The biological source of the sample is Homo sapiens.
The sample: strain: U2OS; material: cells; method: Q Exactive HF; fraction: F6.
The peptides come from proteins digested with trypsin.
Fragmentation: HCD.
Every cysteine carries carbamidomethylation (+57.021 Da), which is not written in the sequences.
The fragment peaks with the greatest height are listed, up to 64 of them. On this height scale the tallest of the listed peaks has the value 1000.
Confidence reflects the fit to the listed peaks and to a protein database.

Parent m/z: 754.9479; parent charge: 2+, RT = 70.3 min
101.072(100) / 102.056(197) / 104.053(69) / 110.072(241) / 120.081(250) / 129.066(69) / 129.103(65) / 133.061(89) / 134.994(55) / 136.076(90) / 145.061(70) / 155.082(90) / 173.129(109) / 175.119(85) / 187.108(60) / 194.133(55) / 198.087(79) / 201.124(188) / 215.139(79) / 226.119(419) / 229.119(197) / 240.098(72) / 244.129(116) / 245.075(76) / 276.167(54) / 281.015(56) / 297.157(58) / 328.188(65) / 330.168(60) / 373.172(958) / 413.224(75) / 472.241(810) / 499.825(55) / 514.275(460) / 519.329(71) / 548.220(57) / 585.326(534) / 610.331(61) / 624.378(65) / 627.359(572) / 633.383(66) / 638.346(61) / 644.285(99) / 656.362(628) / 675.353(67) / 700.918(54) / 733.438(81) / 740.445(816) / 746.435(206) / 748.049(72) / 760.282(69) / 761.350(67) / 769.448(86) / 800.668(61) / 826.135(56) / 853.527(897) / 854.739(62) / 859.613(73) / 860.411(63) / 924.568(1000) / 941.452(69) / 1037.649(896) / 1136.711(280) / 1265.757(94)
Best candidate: [+43.0058]-TVEVLALILTHTR - confident
Modifications: carbamylation on the N-terminus; Molecular formula: C67H117N19O20; Calculated monoisotopic mass: 1507.8722 Da; Error: +6.0 ppm; Source protein: E3 ubiquitin-protein ligase SHPRH (SHPRH, Q149N8); Precursor neutral mass: 1507.881 Da; Stretches of unproven order: none
Annotation:
102.056	immonium E
110.072	immonium H
145.061	b_1+
175.119	y_1+
201.124	int VE-CO
215.139	int LT
226.119	b_2-H2O+
229.119	int VE
244.129	b_2+
276.167	y_2+
328.188	int VEV
373.172	b_3+
413.224	y_3+
472.241	b_4+
514.275	y_4+
519.329	y_9++
585.326	b_5+
610.331	y_5-NH3+
624.378	y_11-H2O++
627.359	y_5+
633.383	y_11++
638.346	b_6-H2O+
656.362	b_6+
740.445	y_6+
746.435	p-NH3++
769.448	b_7+
853.527	y_7+
924.568	y_8+
1037.649	y_9+
1136.711	y_10+
1265.757	y_11+